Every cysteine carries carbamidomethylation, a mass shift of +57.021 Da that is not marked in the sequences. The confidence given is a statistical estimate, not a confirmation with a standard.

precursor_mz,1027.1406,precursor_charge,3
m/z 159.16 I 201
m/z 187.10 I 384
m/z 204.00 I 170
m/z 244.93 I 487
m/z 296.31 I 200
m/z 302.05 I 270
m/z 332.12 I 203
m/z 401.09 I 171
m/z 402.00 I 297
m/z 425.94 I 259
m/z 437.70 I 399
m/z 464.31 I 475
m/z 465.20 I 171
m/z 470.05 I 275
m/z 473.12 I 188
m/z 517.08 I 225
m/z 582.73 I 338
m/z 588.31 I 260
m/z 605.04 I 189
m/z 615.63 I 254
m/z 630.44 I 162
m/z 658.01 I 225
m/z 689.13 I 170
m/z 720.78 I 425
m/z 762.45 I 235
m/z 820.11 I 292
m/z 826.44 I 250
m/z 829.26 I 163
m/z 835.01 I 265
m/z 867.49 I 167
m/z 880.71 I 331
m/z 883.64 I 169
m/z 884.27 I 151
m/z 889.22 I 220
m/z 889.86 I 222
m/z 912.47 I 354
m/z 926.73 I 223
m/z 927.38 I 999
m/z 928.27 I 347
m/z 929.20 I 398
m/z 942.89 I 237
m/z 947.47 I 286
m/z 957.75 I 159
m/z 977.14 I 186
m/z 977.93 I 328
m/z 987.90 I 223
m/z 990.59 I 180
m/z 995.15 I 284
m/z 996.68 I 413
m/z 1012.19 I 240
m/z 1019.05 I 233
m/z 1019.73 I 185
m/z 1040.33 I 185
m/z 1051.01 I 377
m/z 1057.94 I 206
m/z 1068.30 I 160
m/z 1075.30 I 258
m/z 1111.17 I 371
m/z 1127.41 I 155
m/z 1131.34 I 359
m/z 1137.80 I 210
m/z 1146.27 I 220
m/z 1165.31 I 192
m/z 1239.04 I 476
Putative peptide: SVDESSPSANNSQQQQQHSIPGSAAGSPQR
Estimated probability: 90%
Intensity explained: 25%
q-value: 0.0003
Residues the ladder does not order: S1-V2, E4-S6, P7-S8, A9-N11, S12-Q13, Q14-H18, P21-R30
Fragment matches:
mz,ion
927.38,y10
464.31,y10++
1040.33,y11
1127.41,y12
889.22,y17++
996.68,y19++
1146.27,y22++
187.10,b2
302.05,b3
605.04,b6
977.14,b18++
159.16,a2
928.27,y10 iso1

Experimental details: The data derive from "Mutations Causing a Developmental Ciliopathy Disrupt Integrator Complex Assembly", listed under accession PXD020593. The study covers Drosophila melanogaster and Homo sapiens. Experimental condition: strain: S2. Proteins were digested with trypsin. Measured on Orbitrap Fusion. Fragments were measured at unit resolution, so match them within 0.5 m/z.